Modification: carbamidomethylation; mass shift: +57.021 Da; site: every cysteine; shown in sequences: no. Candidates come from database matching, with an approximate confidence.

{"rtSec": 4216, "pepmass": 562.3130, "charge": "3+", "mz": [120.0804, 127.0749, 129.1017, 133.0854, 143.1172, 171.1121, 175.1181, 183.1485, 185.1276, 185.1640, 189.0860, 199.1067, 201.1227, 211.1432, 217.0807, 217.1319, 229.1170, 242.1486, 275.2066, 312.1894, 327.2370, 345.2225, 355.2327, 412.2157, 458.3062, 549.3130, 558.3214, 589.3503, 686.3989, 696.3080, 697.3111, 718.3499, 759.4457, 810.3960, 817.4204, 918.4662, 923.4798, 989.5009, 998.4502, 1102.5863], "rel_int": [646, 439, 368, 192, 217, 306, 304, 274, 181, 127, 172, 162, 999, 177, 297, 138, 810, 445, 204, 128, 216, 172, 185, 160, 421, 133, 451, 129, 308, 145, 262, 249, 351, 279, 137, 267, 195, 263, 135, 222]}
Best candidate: VELAGILATVCPADKK
Estimated confidence: secure, 99%
Modifications: only the fixed ones
Monoisotopic mass: 1683.9229 Da
Precursor error: -3.4 ppm
Share of listed intensity explained: 42%
Bonds covered: 8 of 15
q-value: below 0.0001
Protein: Glutathionylspermidine synthase pre-ATP-grasp-like domain-containing protein (NITMOv2_4077, A0A0K2GHR0)
Position in protein: 458-473
Species: Nitrospira moscoviensis
Stretches of unproven order: V1-E2, L3-I6, P12-D14
Peak labels: a2 at 201.12, b2 at 229.12, y5 at 558.32, int. LAG at 242.15, y1-H2O at 129.10, y8 at 918.47, y9 at 989.50, y6 at 718.35, y10 at 1102.59, y2 at 275.21, int. LAGI at 355.23, int. PADK at 412.22, y7 at 817.42
Looks chimeric with: VEELHEFNPMLGLR/3 at m/z 561.95, with y1 at 175.12, y3 at 345.22, y4 at 458.31, y6 at 686.40, b8 at 998.45

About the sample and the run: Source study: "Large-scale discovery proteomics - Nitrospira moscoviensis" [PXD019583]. Organism of origin: Nitrospira moscoviensis. Conditions of this sample: run type: fraction series; strain: M-1; genome: NZ_CP011801.1; material: cells; medium: NOB mineral salts medium with nitrite; setting: membrane bioreactor, steady state; extract: soluble protein fraction, high pH reversed-phase fractionated; fraction: high pH fraction 6. The peptides come from proteins digested with trypsin. For these measurements the instrument was Q Exactive.